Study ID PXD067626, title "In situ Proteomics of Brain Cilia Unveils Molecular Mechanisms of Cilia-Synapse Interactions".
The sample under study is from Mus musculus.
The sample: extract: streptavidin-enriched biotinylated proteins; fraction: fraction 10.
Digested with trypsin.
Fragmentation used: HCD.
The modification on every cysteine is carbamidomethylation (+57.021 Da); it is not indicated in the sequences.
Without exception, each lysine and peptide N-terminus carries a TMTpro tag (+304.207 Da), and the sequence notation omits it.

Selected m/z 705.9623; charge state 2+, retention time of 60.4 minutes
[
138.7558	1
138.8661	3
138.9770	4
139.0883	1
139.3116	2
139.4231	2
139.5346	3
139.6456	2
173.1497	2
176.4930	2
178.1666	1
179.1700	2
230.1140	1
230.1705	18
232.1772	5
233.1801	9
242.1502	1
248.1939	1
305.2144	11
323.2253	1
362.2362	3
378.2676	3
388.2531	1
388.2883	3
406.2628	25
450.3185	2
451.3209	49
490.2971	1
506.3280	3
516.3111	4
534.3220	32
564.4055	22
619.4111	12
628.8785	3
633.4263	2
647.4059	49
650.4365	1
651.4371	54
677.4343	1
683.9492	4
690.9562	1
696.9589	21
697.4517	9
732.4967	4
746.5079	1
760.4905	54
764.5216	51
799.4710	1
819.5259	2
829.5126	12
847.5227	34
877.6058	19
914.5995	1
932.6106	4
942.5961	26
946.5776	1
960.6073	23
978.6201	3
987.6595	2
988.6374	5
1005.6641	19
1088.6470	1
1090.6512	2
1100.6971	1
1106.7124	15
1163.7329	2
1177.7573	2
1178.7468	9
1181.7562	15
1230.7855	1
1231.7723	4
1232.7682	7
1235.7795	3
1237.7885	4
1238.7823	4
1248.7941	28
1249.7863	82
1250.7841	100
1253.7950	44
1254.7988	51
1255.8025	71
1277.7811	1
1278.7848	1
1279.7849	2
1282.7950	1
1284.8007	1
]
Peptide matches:
- TQILSIK (prob. 99%)
Elemental formula: C52[13C]14H117N11[15N]4O17
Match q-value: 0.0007
Source protein: Interleukin-1 receptor accessory protein (Il1rap, Q61730)
Measured neutral mass: 1409.910 Da
Order taken from the database: none
Annotated peaks: 242.15: int. QI, 305.21: whole tag, 378.27: a1, 406.26: b1, 451.32: y1, 506.33: a2, 516.31: b2-H2O, 534.32: b2, 564.41: y2, 619.41: a3, 633.43: y3-H2O, 647.41: b3, 651.44: y3, 696.96: parent-H2O²⁺, 697.45: parent-NH3²⁺, 732.50: a4, 746.51: y4-H2O, 760.49: b4, 764.52: y4, 819.53: a5, 829.51: b5-H2O, 847.52: b5, 877.61: y5, 932.61: a6, 942.60: b6-H2O, 960.61: b6, 987.66: y6-H2O, 988.64: y6-NH3, 1005.66: y6